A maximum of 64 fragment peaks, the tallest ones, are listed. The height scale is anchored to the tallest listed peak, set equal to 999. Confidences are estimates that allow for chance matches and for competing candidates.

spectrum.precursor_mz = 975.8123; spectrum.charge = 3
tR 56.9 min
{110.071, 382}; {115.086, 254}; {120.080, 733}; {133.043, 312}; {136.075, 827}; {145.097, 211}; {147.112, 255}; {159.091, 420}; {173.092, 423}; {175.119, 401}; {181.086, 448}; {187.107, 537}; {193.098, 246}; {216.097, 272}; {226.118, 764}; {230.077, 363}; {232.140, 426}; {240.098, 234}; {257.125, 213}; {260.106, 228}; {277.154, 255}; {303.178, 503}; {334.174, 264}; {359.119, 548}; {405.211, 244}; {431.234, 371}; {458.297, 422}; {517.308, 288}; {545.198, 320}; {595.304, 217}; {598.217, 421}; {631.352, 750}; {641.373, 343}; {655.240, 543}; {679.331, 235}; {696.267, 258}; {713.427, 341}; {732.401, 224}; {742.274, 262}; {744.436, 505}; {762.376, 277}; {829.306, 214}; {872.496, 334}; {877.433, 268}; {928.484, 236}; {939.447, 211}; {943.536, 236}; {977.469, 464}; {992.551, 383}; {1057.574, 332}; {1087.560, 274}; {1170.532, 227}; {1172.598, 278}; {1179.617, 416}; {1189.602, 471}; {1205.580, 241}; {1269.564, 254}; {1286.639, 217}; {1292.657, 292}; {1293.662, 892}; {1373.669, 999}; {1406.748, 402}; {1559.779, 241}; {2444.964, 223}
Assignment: ATSQQFQWIEFK(cm)SNDNAQINTLAGR (0.75)
Peaks accounted for:
- 120.080: imm F
- 145.097: a2
- 159.091: imm W
- 173.092: b2
- 175.119: y1
- 232.140: y2
- 303.178: y3
- 517.308: y5
- 631.352: y6
- 744.436: y7
- 872.496: y8
- 943.536: y9
- 1057.574: y10
- 1172.598: y11
- 1205.580: y20 2+
- 1286.639: y12
- 1373.669: y13
- 1559.779: y14

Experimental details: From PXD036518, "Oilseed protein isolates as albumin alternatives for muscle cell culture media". Alkaline extraction (pH 12.5), acid precipitation (pH 4.5), resolubilization at pH 7.2, 3 kDa ultrafiltration; DTT/IAA, S-trap trypsin digestion; nanoLC C18 100-min gradient, Orbitrap Exploris 480 DDA. Experimental condition: organism: Brassica napus; material: rapeseed protein isolate; extract: alkaline extraction, acid precipitation, soluble at pH 7.2, ultrafiltration 3 kDa. The digestion used trypsin. These are HCD spectra acquired on Orbitrap Exploris 480.